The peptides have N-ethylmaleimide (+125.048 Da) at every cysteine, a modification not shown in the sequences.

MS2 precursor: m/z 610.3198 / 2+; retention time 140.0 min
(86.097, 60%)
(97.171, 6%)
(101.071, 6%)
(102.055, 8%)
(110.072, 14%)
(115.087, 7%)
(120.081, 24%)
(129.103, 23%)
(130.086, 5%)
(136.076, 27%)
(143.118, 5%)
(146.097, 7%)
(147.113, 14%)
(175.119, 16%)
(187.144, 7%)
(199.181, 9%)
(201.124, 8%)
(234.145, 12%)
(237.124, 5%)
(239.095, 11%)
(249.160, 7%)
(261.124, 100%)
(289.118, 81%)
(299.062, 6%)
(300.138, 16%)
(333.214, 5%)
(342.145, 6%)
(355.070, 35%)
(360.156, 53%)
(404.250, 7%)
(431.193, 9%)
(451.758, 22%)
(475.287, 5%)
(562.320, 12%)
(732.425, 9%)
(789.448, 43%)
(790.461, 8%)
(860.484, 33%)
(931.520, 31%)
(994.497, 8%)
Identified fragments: imm L/I at 86.097 | imm F at 120.081 | y1-H2O at 129.103 | y1-NH3 at 130.086 | y1 at 147.113 | internal IS at 201.124 | y2 at 234.145 | a2 at 261.124 | b2 at 289.118 | y3 at 333.214 | b3-H2O at 342.145 | b3 at 360.156 | y4 at 404.250 | b4 at 431.193 | y5 at 475.287 | y6 at 562.320 | y8 at 732.425 | y9 at 789.448 | y10 at 860.484 | y11 at 931.520
Proposed peptide: (+26)-DFAAGGISAAVSK
Estimated probability: 0.80
Other contenders: other [0.20]
Neutral mass: 1218.625 Da

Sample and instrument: The specimen is from Drosophila melanogaster. Conditions of this sample: strain: S2R+; material: cells; genotype: control knockdown (lacZ dsRNA). Proteins were cut into peptides with trypsin. Instrument used: Q Exactive Plus. Fragmentation used: HCD.